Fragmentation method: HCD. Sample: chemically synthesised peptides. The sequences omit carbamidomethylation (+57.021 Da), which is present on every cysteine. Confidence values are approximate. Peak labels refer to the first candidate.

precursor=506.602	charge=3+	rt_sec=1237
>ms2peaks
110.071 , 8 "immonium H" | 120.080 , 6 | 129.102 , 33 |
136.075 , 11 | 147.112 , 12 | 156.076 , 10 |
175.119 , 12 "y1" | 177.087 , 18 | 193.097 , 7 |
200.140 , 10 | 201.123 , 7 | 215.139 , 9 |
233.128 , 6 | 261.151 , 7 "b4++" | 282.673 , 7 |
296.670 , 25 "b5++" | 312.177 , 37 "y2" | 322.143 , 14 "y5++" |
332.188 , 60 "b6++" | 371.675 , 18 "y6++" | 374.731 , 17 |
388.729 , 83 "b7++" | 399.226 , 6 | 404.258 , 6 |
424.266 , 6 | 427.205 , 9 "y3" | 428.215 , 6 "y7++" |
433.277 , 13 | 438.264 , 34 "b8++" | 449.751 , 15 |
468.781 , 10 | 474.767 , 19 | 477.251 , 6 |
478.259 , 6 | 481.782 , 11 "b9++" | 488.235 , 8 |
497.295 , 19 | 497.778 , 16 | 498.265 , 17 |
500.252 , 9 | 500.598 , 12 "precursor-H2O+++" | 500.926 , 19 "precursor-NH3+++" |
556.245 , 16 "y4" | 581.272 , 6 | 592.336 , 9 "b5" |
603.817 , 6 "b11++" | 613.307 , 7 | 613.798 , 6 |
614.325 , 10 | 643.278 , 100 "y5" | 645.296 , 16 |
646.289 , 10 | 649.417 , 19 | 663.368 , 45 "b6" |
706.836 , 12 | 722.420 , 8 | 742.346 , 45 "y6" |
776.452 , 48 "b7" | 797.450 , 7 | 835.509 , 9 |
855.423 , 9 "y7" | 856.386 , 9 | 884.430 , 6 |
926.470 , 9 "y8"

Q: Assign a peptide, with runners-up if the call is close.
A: HRNLAALVSEDHR
P(correct): 99%

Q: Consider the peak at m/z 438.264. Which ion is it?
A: Identity of m/z 438.264: b8++ - the first 8 residues (HRNLAALV), charge 2+.

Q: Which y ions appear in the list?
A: y1, y2, y3, y4, y5, y6, y7 and y8.

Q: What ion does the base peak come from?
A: The peak at m/z 643.278 is assigned to y5, which represents the last 5 residues (SEDHR), charge 1+.

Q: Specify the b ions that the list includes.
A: b4, b5, b6, b7, b8, b9 and b11.